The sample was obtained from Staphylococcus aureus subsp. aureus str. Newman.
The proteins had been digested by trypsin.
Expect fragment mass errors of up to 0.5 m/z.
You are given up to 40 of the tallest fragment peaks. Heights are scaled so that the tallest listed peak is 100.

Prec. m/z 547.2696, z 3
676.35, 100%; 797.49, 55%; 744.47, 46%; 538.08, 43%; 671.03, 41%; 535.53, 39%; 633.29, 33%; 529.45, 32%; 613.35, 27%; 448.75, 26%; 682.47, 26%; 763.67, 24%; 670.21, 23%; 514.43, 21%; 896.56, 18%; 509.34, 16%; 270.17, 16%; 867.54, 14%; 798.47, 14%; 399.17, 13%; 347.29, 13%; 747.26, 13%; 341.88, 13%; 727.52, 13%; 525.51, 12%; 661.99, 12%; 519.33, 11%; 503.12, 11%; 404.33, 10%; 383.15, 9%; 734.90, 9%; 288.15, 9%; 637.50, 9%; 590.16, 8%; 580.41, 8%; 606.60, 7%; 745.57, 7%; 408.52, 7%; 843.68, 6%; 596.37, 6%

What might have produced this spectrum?
NGKEIAMVDYDKEK, 0.99

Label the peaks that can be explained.
m/z 797.49: y6
m/z 744.47: b7
m/z 671.03: y11²⁺
m/z 613.35: b6
m/z 448.75: y7²⁺
m/z 682.47: y5
m/z 763.67: y13²⁺
m/z 514.43: y8²⁺ or a5
m/z 896.56: y7
m/z 798.47: y6 13C
m/z 341.88: y5²⁺
m/z 661.99: y11-H2O²⁺
m/z 519.33: y4
m/z 404.33: y3
m/z 734.90: y12²⁺
m/z 606.60: y10²⁺
m/z 745.57: b7 13C
m/z 843.68: b8
m/z 596.37: b6-NH3

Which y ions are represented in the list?
y3, y4, y5, y6, y7, y10, y11, y12 and y13.

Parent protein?
Uncharacterized protein (NWMN_0677, A0A0H3K7H0), residues 100 to 113.

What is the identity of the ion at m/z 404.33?
m/z 404.33 is identified as y3, representing the last 3 residues (KEK), charge 1+.